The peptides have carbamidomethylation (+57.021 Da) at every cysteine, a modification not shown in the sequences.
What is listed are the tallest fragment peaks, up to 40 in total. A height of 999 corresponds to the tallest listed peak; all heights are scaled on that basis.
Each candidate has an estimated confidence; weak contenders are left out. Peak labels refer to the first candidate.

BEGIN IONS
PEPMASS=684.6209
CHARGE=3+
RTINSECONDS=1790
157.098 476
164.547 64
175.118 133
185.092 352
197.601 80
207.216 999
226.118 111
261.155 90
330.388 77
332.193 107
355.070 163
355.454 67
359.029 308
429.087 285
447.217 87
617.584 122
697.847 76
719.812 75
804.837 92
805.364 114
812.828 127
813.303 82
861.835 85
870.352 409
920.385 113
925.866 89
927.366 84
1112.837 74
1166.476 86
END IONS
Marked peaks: 157.098 is a2, 185.092 is b2, 226.118 is internal PQ, 261.155 is y2, 332.193 is y3, 447.217 is y4, 719.812 is y13 2+, 805.364 is y7, 812.828 is y15 2+, 861.835 is y16-NH3 2+, 870.352 is y16 2+, 920.385 is y8, 925.866 is y17-NH3 2+, 1166.476 is y10
Candidate sequences:
  SPQN(+0.98)GESGKDMDDDKDANK: 0.98
Modifications: deamidation on N4
Error: +1.1 ppm
Cleavages seen: 10 of 18

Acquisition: This sample is of Homo sapiens origin. The sample: strain: OVISE; material: cultured cells; genotype: ARID1A mutant with tet-inducible wild-type ARID1A; treatment: doxycycline (ARID1A induction); dose: 1 µg/ml; time: 96 h; medium: RPMI 1640 with 10% fetal calf serum. Note that fragmentation was by HCD.